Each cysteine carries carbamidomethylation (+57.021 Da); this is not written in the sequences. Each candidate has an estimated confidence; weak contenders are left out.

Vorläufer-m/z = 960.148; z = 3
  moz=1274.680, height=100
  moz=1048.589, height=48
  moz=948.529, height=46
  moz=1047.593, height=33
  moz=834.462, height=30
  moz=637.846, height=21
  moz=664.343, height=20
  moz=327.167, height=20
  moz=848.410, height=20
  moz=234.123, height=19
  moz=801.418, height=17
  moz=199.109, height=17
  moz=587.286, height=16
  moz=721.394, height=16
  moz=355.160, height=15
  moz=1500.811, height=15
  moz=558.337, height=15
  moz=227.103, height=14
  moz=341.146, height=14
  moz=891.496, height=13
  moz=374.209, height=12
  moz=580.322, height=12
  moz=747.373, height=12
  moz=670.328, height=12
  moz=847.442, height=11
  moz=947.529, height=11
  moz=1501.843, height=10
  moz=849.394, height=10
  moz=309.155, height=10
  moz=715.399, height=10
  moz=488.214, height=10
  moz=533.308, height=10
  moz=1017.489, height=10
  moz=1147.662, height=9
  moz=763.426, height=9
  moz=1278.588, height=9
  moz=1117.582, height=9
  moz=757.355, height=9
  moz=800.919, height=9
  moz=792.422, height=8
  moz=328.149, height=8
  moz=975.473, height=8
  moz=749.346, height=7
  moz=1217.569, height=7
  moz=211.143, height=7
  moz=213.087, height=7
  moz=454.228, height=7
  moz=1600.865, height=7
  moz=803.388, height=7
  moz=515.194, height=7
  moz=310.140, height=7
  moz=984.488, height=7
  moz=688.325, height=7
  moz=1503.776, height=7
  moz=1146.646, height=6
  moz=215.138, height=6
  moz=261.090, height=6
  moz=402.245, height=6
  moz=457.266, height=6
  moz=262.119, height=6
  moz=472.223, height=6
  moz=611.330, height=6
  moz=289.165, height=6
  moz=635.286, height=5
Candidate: NFPDQFVTITDPTQPETIAVMSWIK (fairly high)
Theoretical neutral mass: 2877.4259 Da; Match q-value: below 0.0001; Neutral mass: 2877.422 Da; Residues the ladder does not order: N1-F2, P3-V7, T8-D11, T13-Q14, P15-E16, S22-K25
Peak identities: 234.123 -> a_2 | 262.119 -> b_2 | 309.155 -> int. PTQ-H2O | 310.140 -> int. PET-H2O | 327.167 -> int. PTQ | 328.149 -> int. PET | 341.146 -> int. PDQ | 355.160 -> int. QPE | 488.214 -> int. FPDQ | 533.308 -> y_4 | 580.322 -> y_10-H2O++ | 587.286 -> int. PDQFV | 637.846 -> y_11++ | 664.343 -> y_5 | 688.325 -> int. PDQFVT | 763.426 -> y_6 | 792.422 -> y_14-NH3++ | 800.919 -> y_14++ | 834.462 -> y_7 | 848.410 -> b_7 | 947.529 -> y_8 | 1048.589 -> y_9 | 1274.680 -> y_11 | 1278.588 -> b_11 | 1503.776 -> y_13 | 1600.865 -> y_14

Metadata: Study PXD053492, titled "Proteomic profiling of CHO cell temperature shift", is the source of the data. Organism(s): Cricetulus griseus. Sample details: strain: CHO-K1 (monoclonal antibody producing); material: cells; medium: SFM-II; treatment: 37 °C (no shift). Digestion enzyme: trypsin. MS instrument: Orbitrap Eclipse | fragmentation: HCD.